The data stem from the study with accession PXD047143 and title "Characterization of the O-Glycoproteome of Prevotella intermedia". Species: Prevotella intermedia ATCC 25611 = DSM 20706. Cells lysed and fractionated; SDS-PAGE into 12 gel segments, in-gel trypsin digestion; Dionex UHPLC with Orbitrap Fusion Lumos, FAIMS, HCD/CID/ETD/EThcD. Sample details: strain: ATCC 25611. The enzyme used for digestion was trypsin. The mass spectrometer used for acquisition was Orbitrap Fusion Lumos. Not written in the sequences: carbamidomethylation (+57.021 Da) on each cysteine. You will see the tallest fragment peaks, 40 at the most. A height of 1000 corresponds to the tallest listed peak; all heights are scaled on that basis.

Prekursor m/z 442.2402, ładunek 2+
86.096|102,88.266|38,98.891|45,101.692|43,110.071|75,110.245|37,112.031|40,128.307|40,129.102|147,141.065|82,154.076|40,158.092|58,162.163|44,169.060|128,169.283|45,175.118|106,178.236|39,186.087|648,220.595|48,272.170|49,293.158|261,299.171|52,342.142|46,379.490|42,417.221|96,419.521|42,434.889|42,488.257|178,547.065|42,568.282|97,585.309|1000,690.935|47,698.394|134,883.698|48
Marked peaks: y1 +R 175.118, y3 +NQ 417.221, y4 +A 488.257, y5 +P 585.309, y5^2 293.158, y6 +L 698.394, b2 +AN 186.087, b3 +L 299.171, y5-NH3 568.282, b2-NH3 169.060, a2 158.092, imm L/I 86.096
Candidate sequences: {"ANLPANQR": "99%"}
Calculated monoisotopic mass: 882.4672 Da
Mass error: -1.5 ppm
Matched intensity: 72%
Bond coverage: 5 of 7
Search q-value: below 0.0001
Order taken from the database: A1-N2, N6-Q7